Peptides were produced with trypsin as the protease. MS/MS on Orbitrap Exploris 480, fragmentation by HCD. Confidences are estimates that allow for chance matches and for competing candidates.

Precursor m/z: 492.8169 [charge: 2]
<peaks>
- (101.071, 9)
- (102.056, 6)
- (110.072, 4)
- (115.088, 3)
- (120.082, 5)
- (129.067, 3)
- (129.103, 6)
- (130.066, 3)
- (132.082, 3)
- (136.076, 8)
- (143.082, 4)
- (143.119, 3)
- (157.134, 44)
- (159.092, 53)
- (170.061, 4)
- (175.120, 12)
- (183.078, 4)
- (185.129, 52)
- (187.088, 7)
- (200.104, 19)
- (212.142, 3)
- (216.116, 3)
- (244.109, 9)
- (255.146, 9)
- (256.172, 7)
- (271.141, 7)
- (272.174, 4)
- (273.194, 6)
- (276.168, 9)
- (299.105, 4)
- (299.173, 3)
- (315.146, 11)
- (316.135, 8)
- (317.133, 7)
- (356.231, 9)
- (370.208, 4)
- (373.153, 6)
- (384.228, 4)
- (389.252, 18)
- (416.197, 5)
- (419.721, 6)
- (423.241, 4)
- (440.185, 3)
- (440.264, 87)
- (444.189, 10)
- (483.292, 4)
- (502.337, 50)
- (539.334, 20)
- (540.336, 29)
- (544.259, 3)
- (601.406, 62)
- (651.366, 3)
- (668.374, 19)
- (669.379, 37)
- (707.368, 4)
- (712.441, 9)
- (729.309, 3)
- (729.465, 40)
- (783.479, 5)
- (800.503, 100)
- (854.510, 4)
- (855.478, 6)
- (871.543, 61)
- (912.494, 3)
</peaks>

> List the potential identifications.
IAAQVLLTR, near certain, 99%

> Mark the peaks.
175.120 y_1, 276.168 y_2, 389.252 y_3, 502.337 y_4, 601.406 y_5, 729.465 y_6, 800.503 y_7, 871.543 y_8, 185.129 b_2, 384.228 b_4, 483.292 b_5, 712.441 y_6-NH3, 356.231 y_6-H2O 2+, 783.479 y_7-NH3, 854.510 y_8-NH3, 157.134 a_2, 115.088 int(AA-CO), 143.082 int(AA), 200.104 int(AQ), 271.141 int(AAQ), 299.173 int(AQV), 370.208 int(AAQV), 101.071 imm Q
Probably mixed in: AGWEVPAPR, charge 2, m/z 491.76; its peaks: 129.067 b_2, 272.174 y_2, 315.146 b_3, 440.264 y_4, 444.189 b_4, 539.334 y_5, 668.374 y_6